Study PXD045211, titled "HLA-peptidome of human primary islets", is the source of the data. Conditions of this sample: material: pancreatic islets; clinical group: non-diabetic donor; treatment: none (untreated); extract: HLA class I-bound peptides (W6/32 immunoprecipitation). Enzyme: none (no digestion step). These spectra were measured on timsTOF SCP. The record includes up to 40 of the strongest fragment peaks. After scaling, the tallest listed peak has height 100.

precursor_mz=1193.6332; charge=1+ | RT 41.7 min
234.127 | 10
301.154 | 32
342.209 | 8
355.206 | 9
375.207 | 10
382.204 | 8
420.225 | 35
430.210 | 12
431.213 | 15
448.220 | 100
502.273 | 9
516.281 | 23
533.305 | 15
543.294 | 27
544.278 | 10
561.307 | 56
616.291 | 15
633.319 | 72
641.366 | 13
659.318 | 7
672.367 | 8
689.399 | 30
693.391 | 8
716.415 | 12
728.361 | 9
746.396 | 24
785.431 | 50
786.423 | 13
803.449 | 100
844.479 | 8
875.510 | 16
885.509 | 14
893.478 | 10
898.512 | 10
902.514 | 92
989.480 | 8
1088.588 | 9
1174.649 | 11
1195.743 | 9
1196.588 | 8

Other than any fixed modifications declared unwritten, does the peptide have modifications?
No reportable modification.

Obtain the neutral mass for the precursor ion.
1192.626 Da [(m/z − 1.00728) × 1].

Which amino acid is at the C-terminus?
Serine, written S.

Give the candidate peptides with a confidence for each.
SVNFLKNVGES
Reliability: 99%
Close rivals: none in contention

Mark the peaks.
448.220,b4
803.449,b7
902.514,b8
633.319,y6
561.307,b5
785.431,b7-18
420.225,a4
301.154,b3
689.399,b6
543.294,b5-18
746.396,y7
616.291,y6-17
533.305,a5
885.509,b8-17
786.423,b7-17
375.207,int NFL
893.478,y8
544.278,b5-17
1088.588,b10
672.367,b6-17